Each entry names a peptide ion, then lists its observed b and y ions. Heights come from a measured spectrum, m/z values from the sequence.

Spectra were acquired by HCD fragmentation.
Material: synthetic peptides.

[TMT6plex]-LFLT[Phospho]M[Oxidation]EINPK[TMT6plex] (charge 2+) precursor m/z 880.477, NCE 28
(343.254 45) = b1
(376.276 16) = y1
(473.328 100) = y2
(490.323 32) = b2
(587.371 34) = y3
(603.407 29) = b3
(700.456 18) = y4
(829.498 15) = y5
(976.534 18) = y6
(1287.626 6) = b8

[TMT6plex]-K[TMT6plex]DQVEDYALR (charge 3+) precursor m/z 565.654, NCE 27
(175.119 28) = y1
(288.203 1) = y2
(294.218 5) = b1^2
(351.731 100) = b2^2
(359.240 2) = y3
(415.760 10) = b3^2
(465.295 8) = b4^2
(522.303 42) = y4
(529.816 9) = b5^2
(587.329 88) = b6^2
(637.330 5) = y5
(668.861 15) = b7^2
(704.380 29) = b8^2
(760.922 12) = b9^2
(766.373 4) = y6
(865.441 3) = y7
(993.500 15) = y8
(1108.527 1) = y9

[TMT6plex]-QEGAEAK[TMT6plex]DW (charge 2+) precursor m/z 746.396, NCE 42
(205.097 5) = y1
(358.229 100) = b1
(487.271 94) = b2
(544.293 34) = b3
(586.837 5) = b7^2
(615.330 38) = b4
(644.351 25) = b8^2
(677.382 23) = y3
(744.373 69) = b5
(748.419 28) = y4
(815.410 28) = b6
(877.462 11) = y5
(948.499 12) = y6
(1005.520 20) = y7
(1134.563 17) = y8

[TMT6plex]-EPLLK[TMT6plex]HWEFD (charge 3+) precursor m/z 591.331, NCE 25
(134.045 2) = y1
(281.113 11) = y2
(359.213 5) = b1
(410.156 2) = y3
(520.349 45) = b5^2
(545.780 4) = y6^2
(569.350 4) = b3
(588.879 100) = b6^2
(596.235 9) = y4
(602.322 2) = y7^2
(681.919 16) = b7^2
(682.434 11) = b4
(707.390 4) = y9^2
(733.294 11) = y5
(746.440 14) = b8^2

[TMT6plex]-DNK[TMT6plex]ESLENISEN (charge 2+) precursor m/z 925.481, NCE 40
(133.061 16) = y1
(262.103 2) = y2
(345.197 28) = b1
(349.135 2) = y3
(573.332 31) = b6^2
(637.853 71) = b7^2
(694.875 100) = b8^2
(751.417 7) = b9^2
(794.933 3) = b10^2
(816.498 5) = b3
(859.454 3) = b11^2
(945.541 8) = b4
(1032.573 7) = b5
(1145.657 4) = b6
(1274.699 4) = b7
(1388.742 5) = b8

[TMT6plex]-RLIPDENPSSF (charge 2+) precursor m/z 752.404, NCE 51
(166.086 45) = y1
(253.118 11) = y2
(386.271 100) = b1
(412.763 70) = b5^2
(437.203 2) = y4
(477.285 6) = b6^2
(499.355 31) = b2
(534.306 2) = b7^2
(612.439 17) = b3
(709.492 4) = b4
(824.519 51) = b5
(953.562 6) = b6
(1067.605 5) = b7

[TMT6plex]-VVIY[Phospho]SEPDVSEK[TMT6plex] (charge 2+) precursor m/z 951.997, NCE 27
(329.239 64) = b1
(376.276 24) = y1
(428.307 47) = b2
(505.318 7) = y2
(541.391 21) = b3
(592.350 18) = y3
(691.419 31) = y4
(784.421 10) = b4
(787.881 1) = y11^2
(806.446 1) = y5
(871.453 4) = b5
(903.498 100) = y6
(1000.495 26) = b6
(1032.541 4) = y7
(1119.573 9) = y8
(1212.575 12) = b8
(1311.644 4) = b9
(1362.603 7) = y9
(1475.687 12) = y10
(1527.718 3) = b11
(1574.755 12) = y11

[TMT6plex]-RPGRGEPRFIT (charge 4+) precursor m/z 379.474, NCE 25
(120.066 9) = y1
(193.639 8) = b1^2
(232.820 1) = b4^3
(294.842 28) = b6^3
(379.226 10) = b8^3
(380.218 100) = y3
(428.249 8) = b9^3
(441.759 1) = b6^2
(465.944 5) = b10^3
(565.309 6) = y10^2
(633.372 11) = y5

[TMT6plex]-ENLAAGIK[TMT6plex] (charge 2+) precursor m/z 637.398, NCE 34
(359.213 75) = b1
(376.276 100) = y1
(473.256 62) = b2
(489.360 17) = y2
(546.381 75) = y3
(586.340 65) = b3
(617.418 81) = y4
(657.377 70) = b4
(688.456 71) = y5
(728.414 39) = b5
(785.435 27) = b6
(801.540 13) = y6
(898.520 25) = b7
(915.582 24) = y7

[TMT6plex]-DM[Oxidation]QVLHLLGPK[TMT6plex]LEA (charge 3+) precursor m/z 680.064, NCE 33
(345.197 5) = b1
(393.750 2) = y5^2
(422.260 3) = y6^2
(478.803 1) = y7^2
(485.255 100) = b6^2
(492.233 2) = b2
(541.797 29) = b7^2
(598.339 9) = b8^2
(603.874 7) = y9^2
(620.291 11) = b3
(626.850 4) = b9^2
(689.440 3) = y4
(719.360 22) = b4
(786.492 25) = y5
(832.444 45) = b5
(843.514 56) = y6
(910.547 1) = b12^2
(956.598 36) = y7
(969.503 3) = b6
(1069.682 13) = y8
(1206.741 3) = y9

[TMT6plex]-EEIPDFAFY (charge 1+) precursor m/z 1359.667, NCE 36
(359.213 23) = b1
(488.255 100) = b2
(601.339 24) = b3
(698.392 1) = b4
(813.419 26) = b5
(960.488 6) = b6
(1031.525 2) = b7

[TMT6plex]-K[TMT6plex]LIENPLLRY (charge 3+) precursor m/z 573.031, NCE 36
(182.081 2) = y1
(294.218 13) = b1^2
(331.205 1) = y5^2
(338.182 3) = y2
(350.760 21) = b2^2
(407.302 19) = b3^2
(451.266 3) = y3
(471.823 28) = b4^2
(528.845 100) = b5^2
(564.350 4) = y4
(577.371 18) = b6^2
(587.428 4) = b1
(633.913 24) = b7^2
(661.403 17) = y5
(690.455 10) = b8^2
(775.446 15) = y6
(813.596 1) = b3
(904.489 15) = y7
(942.639 2) = b4
(1017.573 8) = y8
(1056.682 4) = b5
(1130.657 8) = y9

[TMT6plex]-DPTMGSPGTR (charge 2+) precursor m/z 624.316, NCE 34
(175.119 21) = y1
(259.140 3) = y5^2
(345.197 100) = b1
(430.241 11) = y4
(452.221 2) = y9^2
(543.298 3) = b3
(574.294 6) = y6
(674.338 4) = b4
(705.335 4) = y7
(731.360 8) = b5
(806.383 3) = y8
(818.392 26) = b6
(903.435 99) = y9
(972.466 4) = b8
(1073.513 6) = b9